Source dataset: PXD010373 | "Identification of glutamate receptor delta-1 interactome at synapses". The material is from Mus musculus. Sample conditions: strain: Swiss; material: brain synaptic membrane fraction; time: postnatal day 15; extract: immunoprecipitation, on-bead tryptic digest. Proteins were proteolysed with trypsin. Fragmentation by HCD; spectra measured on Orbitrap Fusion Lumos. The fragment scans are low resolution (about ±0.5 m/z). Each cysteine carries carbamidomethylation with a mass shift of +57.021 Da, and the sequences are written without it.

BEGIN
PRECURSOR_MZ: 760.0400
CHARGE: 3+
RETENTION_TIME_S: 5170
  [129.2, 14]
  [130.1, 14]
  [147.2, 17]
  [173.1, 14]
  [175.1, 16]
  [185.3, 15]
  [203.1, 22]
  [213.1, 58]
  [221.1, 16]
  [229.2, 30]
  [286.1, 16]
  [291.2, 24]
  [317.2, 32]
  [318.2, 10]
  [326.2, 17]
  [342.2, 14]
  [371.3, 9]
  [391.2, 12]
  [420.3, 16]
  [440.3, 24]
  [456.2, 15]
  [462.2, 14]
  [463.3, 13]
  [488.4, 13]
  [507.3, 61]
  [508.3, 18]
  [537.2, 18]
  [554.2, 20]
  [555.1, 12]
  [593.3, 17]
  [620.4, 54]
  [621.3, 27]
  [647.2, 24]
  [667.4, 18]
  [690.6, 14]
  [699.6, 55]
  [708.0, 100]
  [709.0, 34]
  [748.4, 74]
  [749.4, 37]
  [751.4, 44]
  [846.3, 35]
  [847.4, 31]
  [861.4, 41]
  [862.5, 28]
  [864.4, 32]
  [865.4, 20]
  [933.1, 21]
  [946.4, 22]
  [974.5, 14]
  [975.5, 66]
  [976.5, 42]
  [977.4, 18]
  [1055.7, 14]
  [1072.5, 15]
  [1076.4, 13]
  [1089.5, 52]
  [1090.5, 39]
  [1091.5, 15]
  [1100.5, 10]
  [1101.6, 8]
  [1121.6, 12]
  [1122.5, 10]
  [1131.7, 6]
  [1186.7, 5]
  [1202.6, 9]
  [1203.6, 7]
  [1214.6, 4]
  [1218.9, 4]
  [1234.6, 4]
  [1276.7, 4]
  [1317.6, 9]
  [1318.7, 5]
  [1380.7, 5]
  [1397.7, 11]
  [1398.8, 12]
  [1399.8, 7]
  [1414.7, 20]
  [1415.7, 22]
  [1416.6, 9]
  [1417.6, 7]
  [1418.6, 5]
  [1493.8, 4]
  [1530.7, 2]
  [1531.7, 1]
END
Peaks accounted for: 129.2 y1-H2O; 130.1 y1-NH3; 147.2 y1; 175.1 a2; 203.1 b2; 291.2 y3; 317.2 b3; 420.3 y4; 488.4 y9++; 507.3 y5; 508.3 y5 13C; 593.3 b5; 620.4 y6; 621.3 y6 13C; 647.2 b6-NH3; 708.0 y13++; 748.4 y7; 749.4 y7 13C; 751.4 b7; 861.4 y8; 862.5 y8 13C; 864.4 b8; 865.4 b8 13C; 975.5 y9; 976.5 y9 13C; 1072.5 y10-NH3; 1076.4 b10; 1089.5 y10; 1090.5 y10 13C; 1202.6 y11; 1203.6 y11 13C; 1317.6 y12; 1318.7 y12 13C; 1397.7 y13-NH3; 1398.8 y13-NH3 13C; 1414.7 y13; 1415.7 y13 13C; 1530.7 b14; 1531.7 b14 13C
Candidate: MANFEASLPDINNLQISEGSK
Probability: 99%
Mods: none
Share of listed intensity explained: 60%
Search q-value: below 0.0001
Organism: Mus musculus
Observed mass: 2277.098 Da
Order not shown by the fragments: M1-A2, F4-E5, A6-S7, G19-S20